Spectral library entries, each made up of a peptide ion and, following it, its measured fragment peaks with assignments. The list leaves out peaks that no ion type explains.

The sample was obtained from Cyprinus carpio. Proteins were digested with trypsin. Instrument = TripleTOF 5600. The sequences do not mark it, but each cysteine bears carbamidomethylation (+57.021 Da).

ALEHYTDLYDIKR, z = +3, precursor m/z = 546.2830
110.071/0.140 = imm(H)
136.077/0.294 = imm(Y)
157.134/0.111 = a2
175.122/0.168 = y1
208.650/0.070 = y3^2
249.098/0.084 = int EH-H2O
266.168/0.068 = y4^2
267.108/0.184 = int EH
301.129/0.099 = int HY
303.216/0.115 = y2
347.700/0.097 = y5^2
404.234/0.070 = y6^2
416.301/0.297 = y3
430.175/0.070 = int EHY
512.280/0.068 = y8^2
517.205/0.140 = int HYTD
531.327/1.000 = y4
614.294/0.168 = b5
662.346/0.125 = y10^2
694.388/0.813 = y5
715.349/0.098 = b6
726.865/0.068 = y11^2
807.485/0.150 = y6
812.362/0.083 = b7-H2O
830.364/0.788 = b7
922.498/0.204 = y7
943.454/0.354 = b8
1023.551/0.238 = y8
1186.608/0.152 = y9
Estimated probability: 99%

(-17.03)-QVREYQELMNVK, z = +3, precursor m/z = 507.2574
102.056/0.095 = imm(E)
104.052/0.046 = imm(M)
136.077/0.202 = imm(Y)
147.112/0.070 = y1
183.111/0.059 = a2
246.093/0.191 = int MN
246.183/0.095 = y2
343.203/0.095 = y3-NH3
345.158/0.082 = int MNV
350.180/0.069 = b3-NH3
359.173/0.130 = int LMN
360.226/0.295 = y3
367.210/0.271 = b3
468.256/0.231 = a4
491.268/0.757 = y4
496.250/0.924 = b4
604.344/0.631 = y5
631.319/0.462 = a5
641.300/0.058 = b5-H2O
659.315/1.000 = b5
715.377/0.214 = y6-H2O
733.388/0.631 = y6
759.381/0.166 = a6
787.367/0.329 = b6
844.414/0.172 = y7-NH3
888.426/0.167 = a7
899.385/0.166 = b7-NH3
916.422/0.394 = b7
Estimated probability: 99%